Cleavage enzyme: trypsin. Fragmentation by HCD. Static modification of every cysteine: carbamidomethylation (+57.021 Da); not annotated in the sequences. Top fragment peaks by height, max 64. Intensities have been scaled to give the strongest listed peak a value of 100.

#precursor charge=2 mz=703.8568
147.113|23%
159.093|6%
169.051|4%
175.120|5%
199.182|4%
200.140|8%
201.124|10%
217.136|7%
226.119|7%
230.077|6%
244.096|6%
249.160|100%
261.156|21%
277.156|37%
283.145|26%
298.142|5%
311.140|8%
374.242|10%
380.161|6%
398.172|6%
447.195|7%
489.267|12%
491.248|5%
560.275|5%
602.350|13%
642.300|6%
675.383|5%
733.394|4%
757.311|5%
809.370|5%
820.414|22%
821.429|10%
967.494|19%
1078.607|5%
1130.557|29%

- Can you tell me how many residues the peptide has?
  11 amino acid residues.

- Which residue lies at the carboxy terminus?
  K = lysine.

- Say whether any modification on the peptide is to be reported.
  No, none to report.

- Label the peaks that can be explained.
  147.113 (y(1)) | 249.160 (a(2)) | 261.156 (y(2)) | 277.156 (b(2)) | 283.145 (internal-YF-CO) | 311.140 (internal-YF) | 374.242 (y(3)) | 380.161 (internal-YFS-H2O) | 398.172 (internal-YFS) | 447.195 (internal-SMID) | 489.267 (y(4)) | 602.350 (y(5)) | 733.394 (y(6)) | 967.494 (y(8)) | 1130.557 (y(9))

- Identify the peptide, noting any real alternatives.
  1. YIYFSMIDLNK (near certain, 99%)

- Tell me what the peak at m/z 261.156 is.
  m/z 261.156 is identified as y(2), representing the last 2 residues (NK), charge 1+.

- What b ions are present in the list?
  b2.

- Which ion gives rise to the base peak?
  m/z 249.160 is identified as a(2), representing the first 2 residues (YI), charge 1+, minus CO.

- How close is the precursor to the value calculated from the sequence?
  Using the theoretical m/z of 703.8549, one obtains an error of +2.8 ppm.